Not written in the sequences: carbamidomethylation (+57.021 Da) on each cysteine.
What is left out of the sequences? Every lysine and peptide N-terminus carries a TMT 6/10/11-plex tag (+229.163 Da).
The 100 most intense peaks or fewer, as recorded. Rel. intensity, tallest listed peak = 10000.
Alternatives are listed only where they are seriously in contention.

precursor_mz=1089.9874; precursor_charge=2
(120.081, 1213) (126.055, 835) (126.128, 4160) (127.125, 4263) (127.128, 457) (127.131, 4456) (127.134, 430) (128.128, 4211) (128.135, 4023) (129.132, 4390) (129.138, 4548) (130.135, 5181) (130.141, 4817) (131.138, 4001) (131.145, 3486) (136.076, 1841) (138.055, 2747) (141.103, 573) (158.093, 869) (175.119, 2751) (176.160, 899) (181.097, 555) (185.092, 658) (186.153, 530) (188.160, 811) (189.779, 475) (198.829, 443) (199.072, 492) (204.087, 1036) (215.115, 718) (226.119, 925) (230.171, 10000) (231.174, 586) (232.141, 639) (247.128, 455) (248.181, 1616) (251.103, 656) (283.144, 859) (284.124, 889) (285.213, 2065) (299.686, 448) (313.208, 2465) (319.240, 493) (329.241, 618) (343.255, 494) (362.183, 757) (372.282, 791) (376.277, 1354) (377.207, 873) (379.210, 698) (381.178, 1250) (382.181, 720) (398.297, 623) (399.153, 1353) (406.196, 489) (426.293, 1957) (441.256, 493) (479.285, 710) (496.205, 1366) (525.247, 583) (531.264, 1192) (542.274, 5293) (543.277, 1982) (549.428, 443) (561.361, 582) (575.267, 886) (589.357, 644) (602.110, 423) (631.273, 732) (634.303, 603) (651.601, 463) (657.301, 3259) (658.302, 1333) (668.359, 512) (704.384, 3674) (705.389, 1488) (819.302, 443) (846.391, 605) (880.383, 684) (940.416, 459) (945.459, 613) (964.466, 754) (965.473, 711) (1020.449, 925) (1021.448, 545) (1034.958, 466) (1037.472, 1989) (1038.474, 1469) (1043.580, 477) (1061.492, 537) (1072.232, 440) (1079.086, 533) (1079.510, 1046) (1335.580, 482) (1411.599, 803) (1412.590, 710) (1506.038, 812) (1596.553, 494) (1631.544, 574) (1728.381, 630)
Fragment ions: y1 175.119, y2 232.141, y3 379.210, y4 542.274, y5 657.301, y8 940.416, y9 1037.472, y12 1411.599, b1 377.207, y1-NH3 158.093, y2-NH3 215.115, y3-NH3 362.183, y4-NH3 525.247, y9-NH3 1020.449, b2-CH4SO 426.293, b3-CH4SO 589.357, b4-CH4SO 704.384, b6-CH4SO 964.466, int. PAD 284.124, int. PPAD 381.178, int. PADD 399.153, int. PPADD 496.205, immonium F 120.081, immonium Y 136.076, tag ion 230.171, tag reporter 126.128, tag reporter 127.125, tag reporter 127.128, tag reporter 127.131, tag reporter 127.134, tag reporter 128.128, tag reporter 128.135, tag reporter 129.132, tag reporter 129.138, tag reporter 130.135, tag reporter 130.141, tag reporter 131.138, tag reporter 131.145, tag ion 13C 231.174, y4 13C 543.277, y5 13C 658.302, b4-CH4SO 13C 705.389, b6-CH4SO 13C 965.473, y9-NH3 13C 1021.448, y9 13C 1038.474
Plausible peptides: {"M[Oxidation]LYDMENPPADDYFGR": "99%"}
PTMs: oxidation on M1; Molecular formula: C93[13C]4H140N21[15N]O31S2; Monoisotopic mass: 2177.9601 Da; Precursor mass error: +0.1 ppm; Backbone bonds with an ion: 9 of 15; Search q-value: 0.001; Residues the ladder does not order: L2-D4, M5-N7, P9-D11

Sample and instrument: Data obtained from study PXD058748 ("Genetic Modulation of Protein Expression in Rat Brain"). The analysed material came from Rattus norvegicus. The digest was prepared with trypsin. The instrument was Orbitrap Fusion, and the fragmentation method was HCD.